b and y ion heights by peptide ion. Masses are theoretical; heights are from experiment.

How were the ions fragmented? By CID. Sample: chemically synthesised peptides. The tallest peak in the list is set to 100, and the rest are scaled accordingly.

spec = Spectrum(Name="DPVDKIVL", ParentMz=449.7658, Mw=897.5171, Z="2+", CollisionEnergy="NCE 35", peak_list=[(384.219, 100.0, "b7++"), (686.445, 22.0, "y6"), (767.430, 17.0, "b7"), (344.254, 7.0, "y3"), (668.361, 6.0, "b6"), (231.170, 5.0, "y2"), (312.155, 5.0, "b3"), (555.277, 5.0, "b5"), (587.376, 5.0, "y5"), (132.102, 4.0, "y1"), (783.497, 4.0, "y7"), (213.087, 3.0, "b2"), (334.684, 3.0, "b6++"), (427.182, 3.0, "b4")])

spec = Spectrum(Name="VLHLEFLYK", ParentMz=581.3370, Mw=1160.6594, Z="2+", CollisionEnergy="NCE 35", peak_list=[(475.261, 100.0, "y7++"), (812.455, 17.0, "y6"), (949.514, 12.0, "y7"), (350.219, 10.0, "b3"), (699.371, 10.0, "y5"), (531.803, 9.0, "y8++"), (852.498, 7.0, "b7"), (1015.561, 6.0, "b8"), (310.176, 4.0, "y2"), (570.329, 4.0, "y4"), (463.303, 3.0, "b4"), (423.260, 2.0, "y3"), (592.345, 2.0, "b5"), (739.414, 2.0, "b6"), (213.160, 1.0, "b2")])

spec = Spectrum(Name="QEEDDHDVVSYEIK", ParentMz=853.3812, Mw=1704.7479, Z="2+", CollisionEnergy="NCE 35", peak_list=[(789.352, 100.0, "y13++"), (639.335, 75.6, "y5"), (738.403, 63.4, "y6"), (754.264, 56.1, "b6"), (1089.557, 56.1, "y9"), (952.499, 43.9, "y8"), (724.831, 39.0, "y12++"), (1204.584, 36.6, "y10"), (837.472, 34.2, "y7"), (1067.428, 24.4, "b9"), (260.197, 21.9, "y2"), (484.683, 19.5, "b8++"), (780.328, 19.5, "b13++"), (545.282, 17.1, "y9++"), (617.205, 17.1, "b5"), (1317.523, 17.1, "b11"), (1559.650, 17.1, "b13"), (552.303, 14.6, "y4"), (602.796, 14.6, "y10++"), (1446.566, 14.6, "b12"), (723.786, 12.2, "b12++"), (968.359, 12.2, "b8"), (1319.611, 12.2, "y11"), (389.239, 9.8, "y3"), (502.178, 9.8, "b4"), (1448.654, 9.8, "y12"), (435.149, 7.3, "b7++"), (660.309, 7.3, "y11++"), (387.151, 4.9, "b3"), (534.217, 2.4, "b9++"), (1154.460, 2.4, "b10"), (1577.697, 2.4, "y13")])

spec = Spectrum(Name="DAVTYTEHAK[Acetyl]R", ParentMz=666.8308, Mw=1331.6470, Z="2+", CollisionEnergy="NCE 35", peak_list=[(783.411, 100.0, "y6"), (524.265, 97.0, "y8++"), (1047.522, 71.0, "y8"), (946.474, 63.0, "y7"), (553.320, 57.0, "y4"), (573.799, 51.0, "y9++"), (682.363, 41.0, "y5"), (609.317, 30.0, "y10++"), (416.262, 29.0, "y3"), (473.741, 28.0, "y7++"), (1158.543, 17.0, "b10"), (387.187, 15.0, "b4"), (917.400, 15.0, "b8"), (286.140, 13.0, "b3"), (988.437, 13.0, "b9"), (345.224, 12.0, "y2"), (392.209, 7.0, "y6++"), (651.298, 7.0, "b6"), (550.251, 4.0, "b5"), (780.341, 3.0, "b7"), (1146.590, 3.0, "y9"), (341.685, 2.0, "y5++")])

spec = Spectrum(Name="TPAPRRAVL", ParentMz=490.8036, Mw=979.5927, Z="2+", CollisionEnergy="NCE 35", peak_list=[(440.280, 100.0, "y8++"), (425.256, 87.5, "b8++"), (340.204, 41.7, "b6++"), (375.722, 41.7, "b7++"), (391.753, 41.7, "y7++"), (356.235, 37.5, "y6++"), (270.145, 20.8, "b3"), (367.198, 20.8, "b4"), (458.309, 20.8, "y4"), (199.108, 16.7, "b2"), (711.462, 12.5, "y6"), (523.299, 4.2, "b5")])

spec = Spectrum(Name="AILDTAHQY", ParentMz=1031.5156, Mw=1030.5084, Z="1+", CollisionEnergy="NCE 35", peak_list=[(850.442, 100.0, "b8"), (722.383, 47.0, "b7"), (447.199, 22.0, "y3"), (619.283, 13.0, "y5"), (847.394, 12.0, "y7"), (734.310, 9.0, "y6"), (585.324, 7.0, "b6"), (518.236, 4.0, "y4"), (310.140, 2.0, "y2"), (514.287, 1.0, "b5")])

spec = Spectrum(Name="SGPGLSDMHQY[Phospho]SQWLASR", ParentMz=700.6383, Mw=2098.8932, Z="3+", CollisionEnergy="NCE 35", peak_list=[(844.848, 100.0, "y13++"), (743.818, 29.7, "y11++"), (901.390, 24.3, "y14++"), (801.332, 16.2, "y12++"), (929.901, 13.5, "y15++"), (412.219, 10.8, "b5"), (632.352, 10.8, "y5"), (827.821, 10.8, "b14++"), (978.427, 10.8, "y16++"), (446.272, 8.1, "y4"), (678.298, 8.1, "y10++"), (734.782, 8.1, "b13++"), (333.188, 5.4, "y3"), (609.769, 5.4, "y9++"), (614.278, 5.4, "b7"), (627.236, 5.4, "b11++"), (760.410, 5.4, "y6"), (847.442, 5.4, "y7"), (884.363, 5.4, "b15++"), (299.135, 2.7, "b4"), (919.882, 2.7, "b16++")])

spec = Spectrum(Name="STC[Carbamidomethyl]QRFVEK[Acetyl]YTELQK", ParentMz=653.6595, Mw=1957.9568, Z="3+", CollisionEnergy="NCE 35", peak_list=[(590.316, 100.0, "y9++"), (885.946, 94.0, "y13++"), (906.933, 79.0, "b14++"), (618.346, 76.0, "y5"), (781.409, 66.0, "y6"), (671.316, 41.0, "b10++"), (721.840, 41.0, "b11++"), (517.298, 33.0, "y4"), (633.277, 32.0, "b5"), (842.904, 32.0, "b13++"), (1080.557, 32.0, "y8"), (540.782, 29.0, "y8++"), (805.930, 25.0, "y12++"), (879.414, 24.0, "b7"), (476.261, 20.0, "y7++"), (951.515, 20.0, "y7"), (786.362, 19.0, "b12++"), (504.732, 16.0, "b8++"), (388.255, 14.0, "y3"), (440.211, 14.0, "b7++"), (1008.457, 14.0, "b8"), (741.901, 13.0, "y11++"), (780.346, 13.0, "b6"), (1178.562, 10.0, "b9"), (390.677, 8.0, "b6++"), (477.176, 6.0, "b4"), (275.171, 5.0, "y2"), (663.851, 5.0, "y10++"), (391.208, 4.0, "y6++"), (936.470, 4.0, "y14++"), (1179.626, 4.0, "y9"), (189.087, 3.0, "b2"), (309.676, 3.0, "y5++"), (317.142, 3.0, "b5++"), (349.118, 2.0, "b3"), (1341.626, 2.0, "b10")])

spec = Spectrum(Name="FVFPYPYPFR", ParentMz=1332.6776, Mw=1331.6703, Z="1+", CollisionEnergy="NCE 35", peak_list=[(939.472, 100.0, "y7"), (1158.566, 60.0, "b9"), (914.445, 52.0, "b7"), (679.356, 40.0, "y5"), (1086.541, 33.0, "y8"), (419.240, 18.0, "y3"), (1185.609, 15.0, "y9"), (654.329, 9.0, "b5"), (582.303, 8.0, "y4"), (751.381, 8.0, "b6"), (842.420, 5.0, "y6"), (491.265, 2.0, "b4")])

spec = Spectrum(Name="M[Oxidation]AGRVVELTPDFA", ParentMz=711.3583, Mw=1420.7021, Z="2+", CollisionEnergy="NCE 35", peak_list=[(973.514, 100.0, "b9"), (449.203, 55.0, "y4"), (872.466, 54.0, "b8"), (550.251, 42.0, "y5"), (666.834, 28.0, "b12++"), (630.339, 13.0, "b6"), (602.322, 12.0, "y11++"), (637.841, 10.0, "y12++"), (531.271, 9.0, "b5"), (593.300, 9.0, "b11++"), (759.382, 9.0, "b7"), (1203.637, 9.0, "y11"), (663.335, 7.0, "y6"), (792.377, 7.0, "y7"), (990.514, 7.0, "y9"), (487.260, 4.0, "b9++"), (891.446, 4.0, "y8"), (1185.593, 4.0, "b11"), (432.202, 3.0, "b4"), (237.123, 2.0, "y2"), (535.787, 2.0, "b10++"), (573.811, 2.0, "y10++"), (352.150, 1.0, "y3")])